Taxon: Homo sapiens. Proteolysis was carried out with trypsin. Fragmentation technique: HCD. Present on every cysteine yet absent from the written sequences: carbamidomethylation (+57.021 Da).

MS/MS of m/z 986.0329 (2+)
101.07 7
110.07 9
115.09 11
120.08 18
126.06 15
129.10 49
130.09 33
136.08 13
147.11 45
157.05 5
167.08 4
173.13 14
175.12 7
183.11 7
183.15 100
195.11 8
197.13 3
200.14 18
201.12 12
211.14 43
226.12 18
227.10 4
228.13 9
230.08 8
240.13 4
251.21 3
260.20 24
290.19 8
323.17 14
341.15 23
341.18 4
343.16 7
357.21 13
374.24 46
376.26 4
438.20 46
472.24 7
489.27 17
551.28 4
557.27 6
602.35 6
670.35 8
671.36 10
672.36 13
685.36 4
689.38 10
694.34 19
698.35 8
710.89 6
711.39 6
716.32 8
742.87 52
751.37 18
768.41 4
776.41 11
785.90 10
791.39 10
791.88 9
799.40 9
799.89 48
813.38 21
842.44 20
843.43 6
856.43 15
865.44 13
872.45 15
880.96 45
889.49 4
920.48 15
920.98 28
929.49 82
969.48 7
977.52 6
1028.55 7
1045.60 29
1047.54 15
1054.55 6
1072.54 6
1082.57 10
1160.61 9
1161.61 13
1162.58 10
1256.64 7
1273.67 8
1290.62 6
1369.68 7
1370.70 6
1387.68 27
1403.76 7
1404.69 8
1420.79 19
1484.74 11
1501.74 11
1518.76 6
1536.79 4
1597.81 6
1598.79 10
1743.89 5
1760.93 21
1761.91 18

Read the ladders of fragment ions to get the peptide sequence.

Precursor record: m/z 986.0329 | charge 2+ | neutral mass 1970.051 Da.

Start at 19.018 (water plus a proton) and follow the y series from the C-terminus:
y1 147.11: +128.09 = K
y2 260.20: +113.09 = L/I
y3 374.24: +114.04 = N
y4 489.27: +115.03 = D
y5 602.35: +113.08 = L/I
y6 689.38: +87.03 = S
y7 776.41: +87.03 = S
y8 889.49: +113.08 = L/I
y9 1045.60: +156.11 = R
y10 1160.61: +115.01 = D
End of the y ladder to MH+: 810.45 = a gap that this step does not resolve

With a proton (1.007) as the starting point, the b ladder from the N-terminus reads:
b2 211.14: +210.13 = a gap consistent with L/I + P
b? 551.28: +340.14 = a gap that this step does not resolve
b? 698.35: +147.07 = F
b? 1082.57: +384.22 = a gap that this step does not resolve

Given the precursor mass, the b ion at 698.35 and the y ion at 1160.61 break bonds that are 113.11 apart: L/I

So far the sequence reads [gap 210.13][gap 340.14]FLDRLSSLDNLK, with masses in place of the unread parts. I and L are not distinguished.

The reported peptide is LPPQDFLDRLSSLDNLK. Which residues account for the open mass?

Gap 210.13 -> LP (210.137)
Gap 340.14 -> PQD (340.138)
Whole peptide: calculated 1970.047 Da, measured 1970.051.

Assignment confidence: 99%
Ions assigned: {"183.15": "a(2)", "929.49": "y(16)^2+", "129.10": "y(1)-H2O", "374.24": "y(3)", "438.20": "int(PPQD)", "147.11": "y(1)", "880.96": "y(15)^2+", "211.14": "b(2)", "130.09": "y(1)-NH3", "1045.60": "y(9)", "920.98": "y(16)-NH3^2+", "260.20": "y(2)", "341.15": "int(PQD)", "1760.93": "y(15)", "1420.79": "y(12)", "120.08": "Imm-F", "200.14": "int(NL-CO)", "226.12": "int(PQ)", "489.27": "y(4)", "872.45": "y(15)-NH3^2+", "920.48": "y(16)-H2O^2+", "856.43": "b(15)^2+", "323.17": "int(PPQ)", "173.13": "int(LS-CO)", "672.36": "y(6)-NH3", "357.21": "y(3)-NH3", "1161.61": "y(10) isotope", "201.12": "int(LS)", "776.41": "y(7)", "1082.57": "b(9)", "671.36": "y(6)-H2O", "689.38": "y(6)", "799.40": "b(14)^2+", "228.13": "int(NL)", "1160.61": "y(10)", "195.11": "int(PP)", "698.35": "b(6)", "290.19": "b(3)-H2O", "716.32": "int(PQDFLD)", "230.08": "int(DN)", "1028.55": "y(9)-NH3", "101.07": "Imm-Q", "1403.76": "y(12)-NH3", "343.16": "int(LDN)", "472.24": "y(4)-NH3", "183.11": "int(LS-H2O)", "1597.81": "b(14)", "711.39": "y(12)^2+ isotope", "602.35": "y(5)", "710.89": "y(12)^2+", "977.52": "precursor-NH3^2+", "1518.76": "y(13)-NH3", "1743.89": "y(15)-NH3", "551.28": "b(5)", "768.41": "y(13)^2+", "685.36": "b(12)^2+", "889.49": "y(8)"}